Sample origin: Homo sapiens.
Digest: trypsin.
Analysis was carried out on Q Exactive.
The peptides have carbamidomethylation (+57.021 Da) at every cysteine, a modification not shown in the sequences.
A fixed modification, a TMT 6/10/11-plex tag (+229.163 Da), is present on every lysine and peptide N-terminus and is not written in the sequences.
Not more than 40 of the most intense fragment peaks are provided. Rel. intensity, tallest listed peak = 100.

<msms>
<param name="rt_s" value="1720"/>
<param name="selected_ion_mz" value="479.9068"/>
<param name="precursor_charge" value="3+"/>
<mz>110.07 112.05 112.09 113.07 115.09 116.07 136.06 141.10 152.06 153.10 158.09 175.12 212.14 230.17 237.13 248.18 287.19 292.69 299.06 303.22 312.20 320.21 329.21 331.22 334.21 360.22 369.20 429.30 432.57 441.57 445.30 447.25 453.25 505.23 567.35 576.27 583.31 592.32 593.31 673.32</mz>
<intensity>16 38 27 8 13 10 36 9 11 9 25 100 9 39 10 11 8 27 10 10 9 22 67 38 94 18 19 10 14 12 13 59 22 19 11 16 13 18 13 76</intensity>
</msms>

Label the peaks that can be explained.
y1 at 175.12 | y4 at 505.23 | y5 at 576.27 | y6 at 673.32 | b1 at 331.22 | b3²⁺ at 292.69 | y1-NH3 at 158.09 | b3-NH3 at 567.35 | b4-H3PO4²⁺ at 334.21 | b9-H3PO4²⁺ at 583.31 | a1 at 303.22 | parent-H3PO4³⁺ at 447.25 | R-NH3 immonium at 112.09 | tag ion at 230.17

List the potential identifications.
TPRT(ph)PASQDR 99%

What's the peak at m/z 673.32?
m/z 673.32 is y6: the last 6 residues (PASQDR), charge 1+.

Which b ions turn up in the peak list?
b1 and b3.